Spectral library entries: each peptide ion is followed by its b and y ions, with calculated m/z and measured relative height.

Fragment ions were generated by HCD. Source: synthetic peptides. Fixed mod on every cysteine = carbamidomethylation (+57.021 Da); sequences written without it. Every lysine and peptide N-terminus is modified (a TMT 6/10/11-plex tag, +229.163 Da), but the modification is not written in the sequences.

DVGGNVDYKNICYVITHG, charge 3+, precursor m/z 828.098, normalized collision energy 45
- 213.098	999 (y2)
- 314.146	210 (y3)
- 345.197	889 (b1)
- 427.230	20 (y4)
- 444.266	260 (b2)
- 501.287	210 (b3)
- 558.308	240 (b4)
- 672.351	559 (b5)
- 703.888	200 (b9²⁺)
- 760.909	360 (b10²⁺)
- 771.420	100 (b6)
- 817.451	150 (b11²⁺)
- 886.447	460 (b7)
- 897.466	90 (b12²⁺)
- 978.998	20 (b13²⁺)
- 1049.510	90 (b8)

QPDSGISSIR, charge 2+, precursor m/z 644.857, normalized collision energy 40
- 175.119	559 (y1)
- 288.203	70 (y2)
- 358.229	999 (b1)
- 375.235	50 (y3)
- 455.282	20 (b2)
- 462.267	60 (y4)
- 466.246	10 (y9²⁺)
- 570.308	260 (b3)
- 575.351	20 (y5)
- 632.373	60 (y6)
- 657.341	50 (b4)
- 714.362	340 (b5)
- 719.405	869 (y7)
- 827.446	90 (b6)
- 834.432	60 (y8)
- 914.478	130 (b7)
- 931.484	649 (y9)
- 1001.510	70 (b8)
- 1114.594	60 (b9)

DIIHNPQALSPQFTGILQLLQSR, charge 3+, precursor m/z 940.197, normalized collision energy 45
- 175.119	90 (y1)
- 262.151	40 (y2)
- 345.197	579 (b1)
- 354.716	360 (b4²⁺)
- 390.210	50 (y3)
- 411.737	480 (b5²⁺)
- 458.281	749 (b2)
- 460.264	110 (b6²⁺)
- 503.294	60 (y4)
- 514.317	10 (y9²⁺)
- 524.293	110 (b7²⁺)
- 559.811	50 (b8²⁺)
- 571.365	999 (b3)
- 616.378	70 (y5)
- 708.424	300 (b4)
- 744.436	50 (y6)
- 822.467	240 (b5)
- 857.520	70 (y7)
- 970.604	20 (y8)
- 1027.626	70 (y9)
- 1047.578	20 (b7)
- 1128.674	60 (y10)
- 1275.742	50 (y11)
- 1403.801	10 (y12)
- 1500.853	70 (y13)
- 1587.885	20 (y14)

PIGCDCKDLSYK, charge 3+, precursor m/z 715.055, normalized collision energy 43
- 327.223	140 (b1)
- 376.276	999 (y1)
- 440.307	519 (b2)
- 497.328	210 (b3)
- 539.339	450 (y2)
- 606.374	40 (y6²⁺)
- 626.371	549 (y3)
- 645.341	30 (b7²⁺)
- 657.359	110 (b4)
- 686.389	250 (y7²⁺)
- 702.854	390 (b8²⁺)
- 739.455	519 (y4)
- 759.396	50 (b9²⁺)
- 772.386	539 (b5)
- 802.912	60 (b10²⁺)
- 852.428	130 (y10²⁺)
- 854.482	200 (y5)
- 908.971	30 (y11²⁺)
- 932.417	80 (b6)

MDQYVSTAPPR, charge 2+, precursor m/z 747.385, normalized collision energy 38
- 175.119	349 (y1)
- 272.172	120 (y2)
- 361.211	289 (b1)
- 369.224	590 (y3)
- 440.262	205 (y4)
- 476.238	999 (b2)
- 541.309	96 (y5)
- 604.296	505 (b3)
- 628.341	193 (y6)
- 727.410	193 (y7)
- 767.360	614 (b4)
- 866.428	313 (b5)
- 890.473	156 (y8)
- 953.460	180 (b6)
- 1018.532	578 (y9)
- 1054.508	169 (b7)
- 1125.545	169 (b8)
- 1133.559	217 (y10)
- 1222.598	12 (b9)
- 1319.650	48 (b10)